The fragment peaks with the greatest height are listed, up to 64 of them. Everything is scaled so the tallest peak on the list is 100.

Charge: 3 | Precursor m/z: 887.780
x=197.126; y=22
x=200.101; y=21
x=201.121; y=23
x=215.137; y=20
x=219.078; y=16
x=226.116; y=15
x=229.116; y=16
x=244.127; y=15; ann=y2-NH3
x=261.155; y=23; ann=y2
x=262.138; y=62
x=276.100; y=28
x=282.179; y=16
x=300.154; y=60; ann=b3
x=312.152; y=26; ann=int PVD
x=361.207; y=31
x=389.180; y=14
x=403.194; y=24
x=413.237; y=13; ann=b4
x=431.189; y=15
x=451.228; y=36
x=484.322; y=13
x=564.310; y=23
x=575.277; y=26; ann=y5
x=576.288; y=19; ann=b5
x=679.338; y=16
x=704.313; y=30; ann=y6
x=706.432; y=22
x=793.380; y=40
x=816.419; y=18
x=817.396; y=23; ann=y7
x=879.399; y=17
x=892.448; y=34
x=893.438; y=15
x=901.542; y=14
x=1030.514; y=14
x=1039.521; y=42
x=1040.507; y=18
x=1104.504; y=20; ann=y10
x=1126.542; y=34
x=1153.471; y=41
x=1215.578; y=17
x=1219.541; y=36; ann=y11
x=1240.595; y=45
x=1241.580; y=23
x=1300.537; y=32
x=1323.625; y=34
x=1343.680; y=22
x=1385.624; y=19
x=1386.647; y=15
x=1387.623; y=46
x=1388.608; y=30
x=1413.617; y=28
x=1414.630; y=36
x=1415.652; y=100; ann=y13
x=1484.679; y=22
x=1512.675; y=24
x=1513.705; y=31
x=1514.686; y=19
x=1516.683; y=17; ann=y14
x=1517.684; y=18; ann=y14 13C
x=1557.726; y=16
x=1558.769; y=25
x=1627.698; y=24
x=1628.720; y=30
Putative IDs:
- AVEIYASVAQLTPVDSEALENEANK, probability 90%
Chemical formula: C115H185N29O43 | Matched intensity: 25% | Bonds covered: 11 of 24 | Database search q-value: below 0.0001 | Protein: Laminin subunit gamma-1 (Lamc1, P02468) | Observed mass: 2660.318 Da | Order taken from the database: A1-E3, A6-L11, P13-V14, S16-A18, N21-A23, N24-K25

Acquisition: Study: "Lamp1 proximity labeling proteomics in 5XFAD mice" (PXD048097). The sample was prepared from Mus musculus. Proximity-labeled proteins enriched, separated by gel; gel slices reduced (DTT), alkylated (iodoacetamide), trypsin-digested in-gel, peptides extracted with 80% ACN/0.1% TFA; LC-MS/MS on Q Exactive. Protease: trypsin. For these measurements the instrument was Q Exactive and fragmentation was done by HCD.